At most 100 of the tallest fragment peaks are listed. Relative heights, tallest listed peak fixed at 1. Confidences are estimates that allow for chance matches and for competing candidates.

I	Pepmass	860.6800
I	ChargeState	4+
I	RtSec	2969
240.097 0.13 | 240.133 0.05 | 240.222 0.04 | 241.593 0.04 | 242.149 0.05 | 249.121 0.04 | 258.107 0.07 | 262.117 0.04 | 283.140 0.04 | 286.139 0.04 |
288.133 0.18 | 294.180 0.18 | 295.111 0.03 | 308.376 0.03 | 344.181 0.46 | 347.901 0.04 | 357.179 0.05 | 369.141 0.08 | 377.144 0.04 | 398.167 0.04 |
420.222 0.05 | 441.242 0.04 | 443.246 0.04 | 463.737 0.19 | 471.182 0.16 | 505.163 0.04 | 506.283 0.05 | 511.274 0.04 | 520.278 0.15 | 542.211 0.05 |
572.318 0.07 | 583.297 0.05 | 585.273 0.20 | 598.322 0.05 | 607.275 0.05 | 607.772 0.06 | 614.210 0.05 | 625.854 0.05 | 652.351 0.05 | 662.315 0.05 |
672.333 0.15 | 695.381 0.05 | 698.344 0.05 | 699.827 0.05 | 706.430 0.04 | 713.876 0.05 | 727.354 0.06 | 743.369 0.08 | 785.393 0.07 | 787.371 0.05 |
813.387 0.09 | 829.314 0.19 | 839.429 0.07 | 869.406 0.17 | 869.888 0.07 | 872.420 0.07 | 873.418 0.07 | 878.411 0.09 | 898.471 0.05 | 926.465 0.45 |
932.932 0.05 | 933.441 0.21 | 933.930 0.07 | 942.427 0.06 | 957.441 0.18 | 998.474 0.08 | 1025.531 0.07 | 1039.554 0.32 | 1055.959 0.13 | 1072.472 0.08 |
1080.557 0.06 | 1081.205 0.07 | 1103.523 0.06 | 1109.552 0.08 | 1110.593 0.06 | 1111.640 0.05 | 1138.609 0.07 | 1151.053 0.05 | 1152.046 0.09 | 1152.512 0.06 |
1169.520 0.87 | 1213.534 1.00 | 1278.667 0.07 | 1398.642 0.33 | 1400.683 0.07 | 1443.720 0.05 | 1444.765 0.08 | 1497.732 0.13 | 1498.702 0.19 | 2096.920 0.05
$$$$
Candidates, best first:
  LSGSARPQELVGTFIQQ(+0.98)EVGKPEDEASGSFFK (confidence 0.65)
  LSGSARPQELVGTFIQ(+0.98)QEVGKPEDEASGSFFK (confidence 0.20)
  LSGSARPQELVGTFIQQEVGKPEDEASGSFFK as its M+1 isotope (confidence 0.15)
Species: Homo sapiens | Neutral mass: 3438.691 Da
Fragment annotation (top candidate): 1213.534 -> y11, 926.465 -> b9, 1398.642 -> y13, 1039.554 -> b10, 933.441 -> y17-H2O^2, 463.737 -> b9^2, 294.180 -> y2, 869.406 -> y16-H2O^2, 672.333 -> y6, 520.278 -> b10^2, 240.097 -> internal QE-H2O, 1497.732 -> y14, 878.411 -> y16^2, 743.369 -> y7, 1109.552 -> y31^3, 258.107 -> internal QE, 869.888 -> y16-NH3^2, 1138.609 -> b11, 873.418 -> y8 isotope, 1278.667 -> b13-H2O, 933.930 -> y17-NH3^2, 572.318 -> b6, 872.420 -> y8, 607.772 -> y11^2 isotope, 942.427 -> y17^2, 607.275 -> y11^2, 598.322 -> b12^2, 898.471 -> b17-H2O^2, 240.133 -> b3-H2O, 699.827 -> y13^2, 713.876 -> b14-NH3^2, 662.315 -> y12-H2O^2, 542.211 -> internal PEDEA, 652.351 -> b7-NH3, 242.149 -> internal IQ, 441.242 -> y3, 511.274 -> b10-H2O^2, 249.121 -> internal TF, 286.139 -> internal EVG

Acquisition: organism=Homo sapiens. Experimental condition: material: lung tissue; clinical group: lung squamous cell carcinoma tumor; method: label-free LC-MS/MS, Q Exactive, basic reversed-phase fractionation; fraction: bRPLC fraction 07. The enzyme used for digestion was trypsin. The spectra were recorded with HCD fragmentation.